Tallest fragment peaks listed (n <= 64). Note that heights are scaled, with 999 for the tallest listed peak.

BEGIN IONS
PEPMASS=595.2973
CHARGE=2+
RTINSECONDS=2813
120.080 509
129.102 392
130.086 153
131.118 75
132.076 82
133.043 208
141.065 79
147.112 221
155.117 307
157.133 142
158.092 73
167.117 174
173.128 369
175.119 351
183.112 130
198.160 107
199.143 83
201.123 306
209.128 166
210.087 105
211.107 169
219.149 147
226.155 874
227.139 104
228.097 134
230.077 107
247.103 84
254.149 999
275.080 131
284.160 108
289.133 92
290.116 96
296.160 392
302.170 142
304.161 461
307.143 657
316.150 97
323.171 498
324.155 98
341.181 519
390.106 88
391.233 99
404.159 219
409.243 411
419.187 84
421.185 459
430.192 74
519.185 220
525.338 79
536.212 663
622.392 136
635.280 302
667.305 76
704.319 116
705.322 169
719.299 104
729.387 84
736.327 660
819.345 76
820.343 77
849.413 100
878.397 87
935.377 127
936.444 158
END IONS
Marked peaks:
- y1, 147.11
- y2, 307.14
- y3, 421.19
- y4, 536.21
- y5, 635.28
- y6, 736.33
- y7, 849.41
- y8, 936.44
- b2, 254.15
- b3, 341.18
- y1-H2O, 129.10
- y1-NH3, 130.09
- y2-H2O, 289.13
- y2-NH3, 290.12
- y3-NH3, 404.16
- y4-NH3, 519.19
- y6-NH3, 719.30
- b3-H2O, 323.17
- b3-NH3, 324.16
- a2, 226.16
- int. SI-CO, 173.13
- int. SI-H2O, 183.11
- int. SI, 201.12
- int. DN, 230.08
- int. NC[Carbamidomethyl], 275.08
- int. SIT-H2O, 284.16
- int. SIT, 302.17
- int. TVD, 316.15
- int. DNC[Carbamidomethyl], 390.11
- int. TVDN, 430.19
- imm(C(cam)), 133.04
Assignment: [Delta:H(2)C(2)]-INSITVDNC[Carbamidomethyl]K
Assignment confidence: highly likely, 90%
Calculated monoisotopic mass: 1188.5809 Da
Cleavages seen: 8 of 9
Source protein: Adenylyl cyclase-associated protein 1 (CAP1, Q01518)
Residues: 367-376
Species: Homo sapiens
Neutral mass: 1188.580 Da

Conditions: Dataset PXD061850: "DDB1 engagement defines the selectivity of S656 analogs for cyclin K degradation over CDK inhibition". The sample was prepared from Homo sapiens. The study characterises S656, a molecular glue degrader that drives CRL4-dependent degradation of cyclin K, found in a phenotypic screen of primary acute myeloid leukemia specimens. Whole-proteome mass spectrometry compared OCI-AML5 cells treated for 5 hours with 8 µM S656 or DMSO vehicle in biological triplicate. Sample details: strain: OCI-AML5; material: cells. The digesting enzyme was trypsin. Instrument = Q Exactive HF; fragmentation = HCD.